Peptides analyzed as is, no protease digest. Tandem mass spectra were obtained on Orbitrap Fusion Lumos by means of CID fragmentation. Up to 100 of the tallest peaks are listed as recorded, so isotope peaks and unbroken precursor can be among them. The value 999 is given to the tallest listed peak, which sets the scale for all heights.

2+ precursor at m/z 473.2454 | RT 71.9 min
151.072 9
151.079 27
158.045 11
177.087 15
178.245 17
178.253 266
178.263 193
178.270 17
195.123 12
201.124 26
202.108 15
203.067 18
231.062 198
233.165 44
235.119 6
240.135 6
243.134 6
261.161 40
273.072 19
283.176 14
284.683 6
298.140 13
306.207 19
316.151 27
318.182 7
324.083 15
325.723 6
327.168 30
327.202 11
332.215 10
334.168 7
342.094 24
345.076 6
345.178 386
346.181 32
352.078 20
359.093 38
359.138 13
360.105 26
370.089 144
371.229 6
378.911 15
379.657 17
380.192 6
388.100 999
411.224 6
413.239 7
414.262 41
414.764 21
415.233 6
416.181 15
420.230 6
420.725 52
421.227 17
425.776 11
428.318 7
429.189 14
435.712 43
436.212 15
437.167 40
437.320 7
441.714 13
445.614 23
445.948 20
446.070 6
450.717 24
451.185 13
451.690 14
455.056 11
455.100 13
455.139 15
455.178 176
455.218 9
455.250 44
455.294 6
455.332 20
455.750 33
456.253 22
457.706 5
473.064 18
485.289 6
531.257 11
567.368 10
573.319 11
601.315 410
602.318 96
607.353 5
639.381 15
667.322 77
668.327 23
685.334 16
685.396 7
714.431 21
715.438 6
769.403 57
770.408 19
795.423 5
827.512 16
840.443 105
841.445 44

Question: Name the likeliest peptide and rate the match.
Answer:
- FLGPWPAAS: secure, 99%

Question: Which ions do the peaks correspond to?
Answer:
- 177.087: y2 +AS
- 345.178: y4 +PA
- 531.257: y5 +W
- 685.334: y7 +GP
- 261.161: b2 +FL
- 318.182: b3 +G
- 415.233: b4 +P
- 601.315: b5 +W
- 769.403: b7 +PA
- 840.443: b8 +A
- 327.168: y4-H2O
- 667.322: y7-H2O
- 233.165: a2
- 573.319: a5
- 240.135: internal PAA
- 346.181: y4 isotope
- 602.318: b5 isotope
- 668.327: y7-H2O isotope
- 770.408: b7 isotope
- 841.445: b8 isotope

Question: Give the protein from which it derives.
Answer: Alpha-2-macroglobulin receptor-associated protein (LRPAP1, P30533), residues 22 to 30.

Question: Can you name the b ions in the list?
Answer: b2, b3, b4, b5, b7 and b8.

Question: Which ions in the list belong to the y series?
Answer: y2, y4, y5 and y7.